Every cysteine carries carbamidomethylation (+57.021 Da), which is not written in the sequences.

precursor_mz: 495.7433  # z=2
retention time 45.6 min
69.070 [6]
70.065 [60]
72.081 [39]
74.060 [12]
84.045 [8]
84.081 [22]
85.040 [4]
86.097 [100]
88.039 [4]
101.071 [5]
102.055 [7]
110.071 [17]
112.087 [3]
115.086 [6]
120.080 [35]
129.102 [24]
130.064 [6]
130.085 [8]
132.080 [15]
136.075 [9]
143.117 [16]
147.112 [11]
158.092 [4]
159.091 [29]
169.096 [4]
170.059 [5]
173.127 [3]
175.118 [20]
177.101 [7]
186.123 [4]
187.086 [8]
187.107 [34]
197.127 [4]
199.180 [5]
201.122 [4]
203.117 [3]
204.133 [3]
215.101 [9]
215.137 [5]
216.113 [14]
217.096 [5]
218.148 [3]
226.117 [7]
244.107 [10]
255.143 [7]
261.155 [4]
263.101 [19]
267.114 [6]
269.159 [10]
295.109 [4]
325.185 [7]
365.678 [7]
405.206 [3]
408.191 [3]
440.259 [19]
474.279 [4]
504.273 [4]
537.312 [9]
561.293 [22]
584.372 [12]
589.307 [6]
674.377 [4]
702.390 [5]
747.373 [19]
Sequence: GWWGVTER (99%)
Formula: C46H63N13O12 | Monoisotopic mass: 989.4719 Da | Matched intensity: 25% | Bonds covered: 5 of 7 | Protein: glutathione gamma-glutamylcysteinyltransferase (PHATRDRAFT_50006, B7GCL1) | Taxon: Phaeodactylum tricornutum
Peak assignments: 175.118 -> y1, 405.206 -> y3, 504.273 -> y4, 561.293 -> y5, 747.373 -> y6, 244.107 -> b2, 158.092 -> y1-NH3, 365.678 -> y6-NH3++, 216.113 -> a2, 72.081 -> imm(V), 74.060 -> imm(T), 84.045 -> imm(E-H2O), 102.055 -> imm(E), 112.087 -> imm(R-NH3), 159.091 -> imm(W)

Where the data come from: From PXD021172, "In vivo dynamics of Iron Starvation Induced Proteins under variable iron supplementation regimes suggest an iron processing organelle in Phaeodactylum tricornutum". Species sampled: Phaeodactylum tricornutum. Sample conditions: material: cells. The peptides result from digestion with trypsin. Acquisition was done on Q Exactive Plus.